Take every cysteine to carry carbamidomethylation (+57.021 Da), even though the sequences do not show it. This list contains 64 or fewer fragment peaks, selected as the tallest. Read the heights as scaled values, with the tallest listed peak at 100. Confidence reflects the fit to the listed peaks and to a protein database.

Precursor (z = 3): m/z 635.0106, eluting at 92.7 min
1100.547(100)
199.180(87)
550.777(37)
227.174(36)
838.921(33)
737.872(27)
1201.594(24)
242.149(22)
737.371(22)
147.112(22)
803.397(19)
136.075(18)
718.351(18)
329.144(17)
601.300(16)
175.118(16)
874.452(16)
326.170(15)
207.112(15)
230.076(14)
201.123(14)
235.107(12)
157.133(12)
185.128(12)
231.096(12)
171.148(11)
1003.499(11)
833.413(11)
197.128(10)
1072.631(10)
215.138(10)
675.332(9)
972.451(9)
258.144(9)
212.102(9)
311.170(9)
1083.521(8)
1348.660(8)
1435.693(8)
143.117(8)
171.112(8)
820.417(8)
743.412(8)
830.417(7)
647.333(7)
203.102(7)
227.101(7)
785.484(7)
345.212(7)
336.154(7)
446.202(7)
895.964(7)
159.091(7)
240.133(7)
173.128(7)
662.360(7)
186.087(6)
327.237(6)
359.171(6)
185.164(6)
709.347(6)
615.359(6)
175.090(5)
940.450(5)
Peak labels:
- 147.112: y(1)
- 345.212: y(3)
- 615.359: y(5)
- 743.412: y(6)
- 874.452: y(7)
- 1003.499: y(8)
- 1100.547: y(9)
- 550.777: y(9)++
- 1201.594: y(10)
- 601.300: y(10)++
- 1348.660: y(11)
- 1435.693: y(12)
- 718.351: y(12)++
- 803.397: y(14)++
- 838.921: y(15)++
- 227.174: b(2)
- 1083.521: y(9)-NH3
- 709.347: y(12)-H2O++
- 199.180: a(2)
- 143.117: internal GL-CO
- 157.133: internal LA-CO
- 171.112: internal GL
- 173.128: internal LS-CO
- 185.128: internal LA
- 201.123: internal LS
- 207.112: internal SF-CO
- 227.101: internal PE
- 235.107: internal SF
- 240.133: internal GLS-H2O
- 242.149: internal LAG
- 258.144: internal GLS
- 336.154: internal SFT
Best match: ILAGLSFTPEMQNRPTK
Conf.: very high
Theoretical neutral mass: 1902.0033 Da
Error: +3.5 ppm
Backbone bonds with an ion: 12 of 16
Taxon: Sparus aurata
Precursor neutral mass: 1902.010 Da
Order not fixed by the main ion series: G4-L5, N13-R14, P15-T16

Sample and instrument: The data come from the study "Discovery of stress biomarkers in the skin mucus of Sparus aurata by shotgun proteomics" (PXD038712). This one is from Sparus aurata. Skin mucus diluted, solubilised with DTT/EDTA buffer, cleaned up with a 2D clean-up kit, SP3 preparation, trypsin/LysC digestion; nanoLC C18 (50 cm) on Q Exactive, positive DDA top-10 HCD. The proteins underwent trypsin digestion. The mass spectrometer used for acquisition was Q Exactive.